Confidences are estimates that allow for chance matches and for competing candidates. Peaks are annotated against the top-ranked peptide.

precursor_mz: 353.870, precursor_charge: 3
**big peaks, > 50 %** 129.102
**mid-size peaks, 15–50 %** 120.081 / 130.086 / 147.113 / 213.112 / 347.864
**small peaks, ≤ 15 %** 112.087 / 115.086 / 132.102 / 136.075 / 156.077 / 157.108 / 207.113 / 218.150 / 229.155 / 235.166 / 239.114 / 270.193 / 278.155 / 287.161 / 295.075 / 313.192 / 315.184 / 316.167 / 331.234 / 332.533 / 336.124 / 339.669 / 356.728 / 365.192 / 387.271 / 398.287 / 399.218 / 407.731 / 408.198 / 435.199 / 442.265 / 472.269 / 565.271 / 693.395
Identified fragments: 147.11 is y1, 218.15 is y2, 331.23 is y3, 693.40 is y6, 239.11 is b2, 365.19 is b6++, 129.10 is y1-H2O, 130.09 is y1-NH3, 442.27 is y4-NH3, 347.86 is p-H2O+++, 120.08 is immonium F
Call: HTKSFQLAK
Confidence: 0.99
Formula: C48H78N14O13
Backbone bonds with an ion: 5 of 8
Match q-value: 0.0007
Protein: Rho GTPase-activating protein 19 (ARHGAP19, Q14CB8)
Residues: 341-349

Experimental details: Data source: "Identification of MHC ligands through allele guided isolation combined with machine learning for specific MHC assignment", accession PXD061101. The sample was prepared from Homo sapiens. Conditions of this sample: strain: LP-1; material: cell line MHC class I immunopeptides; extract: 50% acetonitrile C18 elution. Peptides analyzed as is, no protease digest. Mass spectrometer: Q Exactive. Fragmentation method: HCD.